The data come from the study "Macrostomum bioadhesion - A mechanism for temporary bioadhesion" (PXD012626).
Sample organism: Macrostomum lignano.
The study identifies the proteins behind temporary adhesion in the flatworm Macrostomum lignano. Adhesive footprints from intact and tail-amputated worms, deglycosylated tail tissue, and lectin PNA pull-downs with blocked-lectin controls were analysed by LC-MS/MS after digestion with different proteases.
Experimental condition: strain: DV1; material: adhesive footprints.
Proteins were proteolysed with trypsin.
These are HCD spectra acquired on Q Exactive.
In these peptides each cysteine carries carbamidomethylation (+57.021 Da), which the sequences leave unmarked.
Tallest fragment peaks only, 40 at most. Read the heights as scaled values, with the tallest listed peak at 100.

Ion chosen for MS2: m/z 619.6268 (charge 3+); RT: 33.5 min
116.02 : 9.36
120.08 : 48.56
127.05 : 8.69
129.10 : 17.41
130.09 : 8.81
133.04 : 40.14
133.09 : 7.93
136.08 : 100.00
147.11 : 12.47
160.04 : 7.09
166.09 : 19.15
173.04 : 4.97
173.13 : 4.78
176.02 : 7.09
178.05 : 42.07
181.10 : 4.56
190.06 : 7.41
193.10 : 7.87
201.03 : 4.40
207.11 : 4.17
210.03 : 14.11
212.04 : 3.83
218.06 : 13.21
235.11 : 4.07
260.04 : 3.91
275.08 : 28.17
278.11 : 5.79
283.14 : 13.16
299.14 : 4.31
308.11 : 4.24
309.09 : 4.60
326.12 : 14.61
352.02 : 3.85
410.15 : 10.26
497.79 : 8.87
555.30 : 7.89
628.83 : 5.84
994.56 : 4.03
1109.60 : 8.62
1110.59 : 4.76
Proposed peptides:
#1 CGGYYFN[Deamidated]SIYRTNLK (90%)
Chemical formula: C84H121N21O25S; Precursor mass error: +1.2 ppm; Explained intensity: 59%; Backbone bonds with an ion: 6 of 14; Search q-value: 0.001; Precursor neutral mass: 1855.859 Da; Order taken from the database: C1-G2, S8-L14
Matched peaks:
136.08  immonium Y
120.08  immonium F
133.04  a1
275.08  b3
129.10  y1-H2O
218.06  b2
147.11  y1
497.79  y8 2+
130.09  y1-NH3
1109.60  y9
555.30  y9 2+
190.06  a2
628.83  y10 2+
278.11  GGY internal
994.56  y8